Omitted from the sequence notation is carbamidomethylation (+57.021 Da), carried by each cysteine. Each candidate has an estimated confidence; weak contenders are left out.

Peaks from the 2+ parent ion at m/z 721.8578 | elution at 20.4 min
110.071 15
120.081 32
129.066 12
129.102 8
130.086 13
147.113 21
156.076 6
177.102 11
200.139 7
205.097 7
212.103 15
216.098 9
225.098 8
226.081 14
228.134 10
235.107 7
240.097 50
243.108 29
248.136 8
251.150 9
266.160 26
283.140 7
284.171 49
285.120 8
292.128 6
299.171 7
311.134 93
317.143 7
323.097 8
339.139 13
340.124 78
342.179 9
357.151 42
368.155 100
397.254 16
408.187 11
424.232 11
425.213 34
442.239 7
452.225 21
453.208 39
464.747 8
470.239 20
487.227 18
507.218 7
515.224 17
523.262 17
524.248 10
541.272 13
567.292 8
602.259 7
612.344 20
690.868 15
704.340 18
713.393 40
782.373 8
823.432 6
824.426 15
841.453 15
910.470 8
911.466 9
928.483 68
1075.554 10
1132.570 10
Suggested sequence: [Gln->pyro-Glu]-QQAGFSQTSQIHK
Chance of being right: 0.99
Also possible: -
Mods: cyclisation to pyroglutamate on the N-terminus; Chemical formula: C62H95N19O21; Explained intensity: 61%; Measured neutral mass: 1441.701 Da
Fragment annotation: 368.155 [b(4)], 311.134 [b(3)], 928.483 [y(8)], 240.097 [b(2)], 284.171 [y(2)], 713.393 [y(6)], 120.081 [imm F], 266.160 [y(2)-H2O], 147.113 [y(1)], 612.344 [y(5)], 487.227 [a(5)], 515.224 [b(5)], 397.254 [y(3)], 824.426 [y(7)-NH3], 110.071 [imm H], 841.453 [y(7)], 212.103 [a(2)], 130.086 [y(1)-NH3], 129.066 [internal-AG], 177.102 [internal-GF-CO], 1075.554 [y(9)], 1132.570 [y(10)], 216.098 [internal-SQ], 911.466 [y(8)-H2O M+1], 251.150 [internal-IH], 910.470 [y(8)-H2O], 129.102 [y(1)-H2O], 464.747 [y(8)^2+], 317.143 [internal-SQT], 602.259 [b(6)], 235.107 [internal-FS], 205.097 [internal-GF], 283.140 [a(3)], 292.128 [internal-GFS], 823.432 [y(7)-H2O]

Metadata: Protease used: trypsin. Instrument and fragmentation method: Q Exactive, HCD.